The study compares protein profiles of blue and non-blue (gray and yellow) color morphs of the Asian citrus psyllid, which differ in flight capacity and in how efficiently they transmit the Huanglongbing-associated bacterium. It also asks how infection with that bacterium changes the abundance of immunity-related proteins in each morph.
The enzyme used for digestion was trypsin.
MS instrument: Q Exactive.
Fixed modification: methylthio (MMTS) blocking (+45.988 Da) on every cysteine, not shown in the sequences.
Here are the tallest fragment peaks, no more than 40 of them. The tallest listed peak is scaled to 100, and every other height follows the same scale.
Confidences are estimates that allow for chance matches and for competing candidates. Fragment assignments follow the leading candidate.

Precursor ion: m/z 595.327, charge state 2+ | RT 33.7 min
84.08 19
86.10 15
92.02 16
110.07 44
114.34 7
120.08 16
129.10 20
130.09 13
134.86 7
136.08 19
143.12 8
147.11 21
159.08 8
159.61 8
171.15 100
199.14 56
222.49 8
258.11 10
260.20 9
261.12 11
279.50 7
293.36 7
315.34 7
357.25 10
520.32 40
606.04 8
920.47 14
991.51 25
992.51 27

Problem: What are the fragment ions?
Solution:
84.08 → immonium K-NH3
86.10 → immonium L/I
129.10 → y1-H2O
130.09 → y1-NH3
136.08 → immonium Y
147.11 → y1
171.15 → a2
199.14 → b2
258.11 → int AGE
260.20 → y2
261.12 → int PY
520.32 → y4
920.47 → y8
991.51 → y9
992.51 → y9 M+1

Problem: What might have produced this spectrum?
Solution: VVAGEVDPYIK
Match probability: 99%
Other candidates: none

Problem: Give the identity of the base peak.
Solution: The ion observed at m/z 171.15 is a2. It represents the first 2 residues (VV), charge 1+, minus CO.

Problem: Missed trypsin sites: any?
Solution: None were missed.

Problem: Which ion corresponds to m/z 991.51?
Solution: At m/z 991.51: y9, corresponding to the last 9 residues (AGEVDPYIK), charge 1+.